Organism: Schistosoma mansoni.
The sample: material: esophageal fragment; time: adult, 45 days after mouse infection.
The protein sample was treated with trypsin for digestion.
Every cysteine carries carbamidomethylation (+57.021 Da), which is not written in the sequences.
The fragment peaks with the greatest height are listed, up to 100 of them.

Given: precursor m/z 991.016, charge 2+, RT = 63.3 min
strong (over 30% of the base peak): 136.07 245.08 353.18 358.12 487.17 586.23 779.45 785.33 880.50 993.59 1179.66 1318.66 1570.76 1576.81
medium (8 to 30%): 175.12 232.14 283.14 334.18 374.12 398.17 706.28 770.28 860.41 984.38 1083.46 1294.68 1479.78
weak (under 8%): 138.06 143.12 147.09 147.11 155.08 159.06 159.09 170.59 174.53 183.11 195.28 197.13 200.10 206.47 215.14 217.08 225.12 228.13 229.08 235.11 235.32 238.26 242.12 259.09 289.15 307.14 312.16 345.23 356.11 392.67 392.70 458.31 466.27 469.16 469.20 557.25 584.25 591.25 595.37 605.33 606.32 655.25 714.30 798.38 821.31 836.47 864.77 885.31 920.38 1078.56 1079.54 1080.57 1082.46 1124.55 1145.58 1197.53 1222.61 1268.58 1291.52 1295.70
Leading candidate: GLYAPGQDWLTPSHLIGR 99%
Mods: none
Monoisotopic mass: 1980.0217 Da
Explained intensity: 46%
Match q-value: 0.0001
Precursor neutral mass: 1980.017 Da
Residues whose order the peaks leave open: G1-Y3, G6-Q7, P12-S13
Peak annotations:
| m/z | ion |
|---|---|
| 136.07 | Y immonium |
| 143.12 | a2 |
| 155.08 | int(PG) |
| 159.09 | W immonium |
| 175.12 | y1 |
| 197.13 | int(LT-18) |
| 215.14 | int(LT) |
| 232.14 | y2 |
| 235.11 | int(YA) |
| 283.14 | int(PGQ) |
| 334.18 | b3 |
| 345.23 | y3 |
| 398.17 | int(PGQD) |
| 458.31 | y4 |
| 584.25 | int(PGQDW) |
| 595.37 | y5 |
| 779.45 | y7 |
| 880.50 | y8 |
| 993.59 | y9 |
| 1179.66 | y10 |
| 1294.68 | y11 |
| 1479.78 | y13 |
| 1576.81 | y14 |